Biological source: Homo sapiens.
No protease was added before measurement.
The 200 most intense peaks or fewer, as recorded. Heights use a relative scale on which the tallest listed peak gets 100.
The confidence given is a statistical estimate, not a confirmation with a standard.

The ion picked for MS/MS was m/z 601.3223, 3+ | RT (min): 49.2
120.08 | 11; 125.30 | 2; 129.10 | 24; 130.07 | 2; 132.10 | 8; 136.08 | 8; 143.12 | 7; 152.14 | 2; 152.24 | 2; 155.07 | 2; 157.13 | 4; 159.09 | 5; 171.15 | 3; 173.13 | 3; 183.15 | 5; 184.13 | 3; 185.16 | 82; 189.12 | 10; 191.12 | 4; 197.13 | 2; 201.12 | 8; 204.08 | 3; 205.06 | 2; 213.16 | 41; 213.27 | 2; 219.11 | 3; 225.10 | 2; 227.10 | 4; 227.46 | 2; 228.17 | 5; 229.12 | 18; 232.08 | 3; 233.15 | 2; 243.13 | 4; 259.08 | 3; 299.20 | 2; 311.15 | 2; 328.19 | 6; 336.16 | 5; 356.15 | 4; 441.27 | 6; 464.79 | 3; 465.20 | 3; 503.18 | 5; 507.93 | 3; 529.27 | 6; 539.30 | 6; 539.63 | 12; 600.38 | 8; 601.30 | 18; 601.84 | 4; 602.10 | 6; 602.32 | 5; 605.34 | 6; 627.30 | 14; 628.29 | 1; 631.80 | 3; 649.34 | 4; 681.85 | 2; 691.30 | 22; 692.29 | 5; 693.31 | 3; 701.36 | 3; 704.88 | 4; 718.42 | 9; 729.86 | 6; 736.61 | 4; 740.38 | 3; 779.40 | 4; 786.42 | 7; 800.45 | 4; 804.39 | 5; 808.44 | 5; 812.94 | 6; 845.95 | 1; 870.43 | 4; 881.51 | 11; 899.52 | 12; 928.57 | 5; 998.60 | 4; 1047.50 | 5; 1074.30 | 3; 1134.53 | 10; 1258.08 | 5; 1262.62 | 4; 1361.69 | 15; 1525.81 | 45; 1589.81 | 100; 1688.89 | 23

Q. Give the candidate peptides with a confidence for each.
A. LVVEVKSDKLPEEM[Oxidation]GL (high)

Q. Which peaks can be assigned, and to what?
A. 132.10 = y1 | 185.16 = a2 | 189.12 = y2 | 201.12 = internal VE-CO | 205.06 = internal M[Oxidation]G | 213.16 = b2 | 227.10 = internal PE | 228.17 = internal VK | 229.12 = internal VE | 328.19 = internal VVE | 336.16 = y3 | 356.15 = internal PEE | 441.27 = b4 | 465.20 = y4 | 503.18 = internal PEEM[Oxidation] | 627.30 = y6-CH4SO | 691.30 = y6 | 740.38 = y7-CH4SO | 786.42 = y14-H2O^2+ | 804.39 = y7 | 998.60 = b9 | 1047.50 = y9 | 1134.53 = y10 | 1262.62 = y11 | 1361.69 = y12 | 1525.81 = y14-CH4SO | 1589.81 = y14 | 1688.89 = y15

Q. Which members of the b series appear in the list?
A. b2, b4 and b9.

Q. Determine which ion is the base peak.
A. The signal at m/z 1589.81 is annotated y14: the last 14 residues (VEVKSDKLPEEMGL), charge 1+.

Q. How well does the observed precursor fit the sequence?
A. A theoretical m/z of 601.3254 puts the error at -5.1 ppm.

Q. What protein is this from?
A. Cell surface glycoprotein MUC18 (MCAM, P43121), residues 608 to 623.